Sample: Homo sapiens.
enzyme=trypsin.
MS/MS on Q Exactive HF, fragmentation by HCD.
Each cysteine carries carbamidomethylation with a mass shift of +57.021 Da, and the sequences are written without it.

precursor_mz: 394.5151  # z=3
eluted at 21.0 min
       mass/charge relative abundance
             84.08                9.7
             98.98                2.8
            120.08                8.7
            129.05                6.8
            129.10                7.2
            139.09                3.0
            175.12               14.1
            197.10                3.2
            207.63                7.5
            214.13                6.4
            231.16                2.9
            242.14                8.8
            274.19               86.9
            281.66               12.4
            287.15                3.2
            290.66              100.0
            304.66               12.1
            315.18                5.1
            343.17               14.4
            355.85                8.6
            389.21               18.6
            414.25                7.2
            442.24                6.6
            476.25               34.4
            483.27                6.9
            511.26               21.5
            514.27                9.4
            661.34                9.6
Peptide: GREVS[Phospho]PSDVR
Estimated confidence: near certain, 99%
Calculated monoisotopic mass: 1180.5238 Da; Mass error: -0.2 ppm; Intensity explained: 53%; Bond coverage: 8 of 9; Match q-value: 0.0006; Taxon: Homo sapiens; Precursor neutral mass: 1180.523 Da; Order not shown by the fragments: G1-R2
What each peak is: 175.12 y_1, 274.19 y_2, 389.21 y_3, 476.25 y_4, 287.15 y_5++, 214.13 b_2, 343.17 b_3, 442.24 b_4, 197.10 b_2-NH3, 511.26 b_5-H3PO4, 304.66 b_6-H3PO4++, 315.18 a_3, 414.25 a_4